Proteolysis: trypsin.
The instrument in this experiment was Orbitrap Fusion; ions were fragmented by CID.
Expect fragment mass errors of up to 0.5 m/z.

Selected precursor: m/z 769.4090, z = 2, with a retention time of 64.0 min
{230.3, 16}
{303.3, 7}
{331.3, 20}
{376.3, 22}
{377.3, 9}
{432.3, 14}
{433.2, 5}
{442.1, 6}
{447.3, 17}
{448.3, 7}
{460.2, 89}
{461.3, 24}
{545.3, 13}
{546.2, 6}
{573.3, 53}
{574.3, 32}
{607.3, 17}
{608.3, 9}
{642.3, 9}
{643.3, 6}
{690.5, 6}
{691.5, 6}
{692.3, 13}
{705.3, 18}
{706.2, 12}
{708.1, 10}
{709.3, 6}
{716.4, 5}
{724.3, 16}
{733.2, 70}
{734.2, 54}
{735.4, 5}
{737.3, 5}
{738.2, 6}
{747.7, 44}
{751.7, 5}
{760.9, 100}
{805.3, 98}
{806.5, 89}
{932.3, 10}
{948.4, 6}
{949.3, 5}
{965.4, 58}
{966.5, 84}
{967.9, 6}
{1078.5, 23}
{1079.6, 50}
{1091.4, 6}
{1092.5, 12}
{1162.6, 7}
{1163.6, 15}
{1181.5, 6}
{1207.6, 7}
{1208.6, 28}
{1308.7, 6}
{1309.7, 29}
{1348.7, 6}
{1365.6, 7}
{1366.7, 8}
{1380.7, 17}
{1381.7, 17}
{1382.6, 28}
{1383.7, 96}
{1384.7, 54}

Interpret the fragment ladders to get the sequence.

A precursor at m/z 769.4090 with charge 2+ means a neutral mass of 1536.803 Da.

The y ions, taken from the C-terminus, build up from water plus a proton (19.018):
y1 376.3: +357.3 = K(+229.16)
y2 447.3: +71.0 = A
y3 607.3: +160.0 = C(+57.02)
y5 805.3: +198.0 = a gap consistent with P + T, or V + V
y6 965.4: +160.1 = C(+57.02)
y7 1078.5: +113.1 = L/I
y8 1207.6: +129.1 = E
Final y -> MH+: 330.2 = T with the terminal +229.16

Here is the b series, read from the N-terminus and starting from a proton (1.007):
b1 331.3: +330.3 = T with the terminal +229.16
b2 460.2: +128.9 = E
b3 573.3: +113.1 = L/I
b4 733.2: +159.9 = C(+57.02)
b 1091.4: +358.2 = residues left unassigned
b 1162.6: +71.2 = A
From the last b ion to the whole peptide (MH+, less water): 357.2 = K(+229.16)

Sequence with mass gaps: (tmt)-TELC(cam)(198.0 Da)C(cam)AK(tmt). L = Leu or Ile.

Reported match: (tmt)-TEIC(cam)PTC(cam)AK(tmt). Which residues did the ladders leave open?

198.0 Da is PT, whose residues add up to 198.100.
Peptide mass: 1536.805 Da (calculated).

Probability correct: 0.99
Identified fragments:
y5: 805.3
b2: 460.2
b4: 733.2
y6: 965.4
b3: 573.3
b2 iso1: 461.3
y7: 1078.5
y1: 376.3
b1: 331.3
a4: 705.3
y2: 447.3
y3: 607.3
a2: 432.3
a3: 545.3
b8: 1162.6
a1: 303.3
y8: 1207.6
y4-H2O: 690.5
y6-NH3: 948.4
b2-H2O: 442.1
b7: 1091.4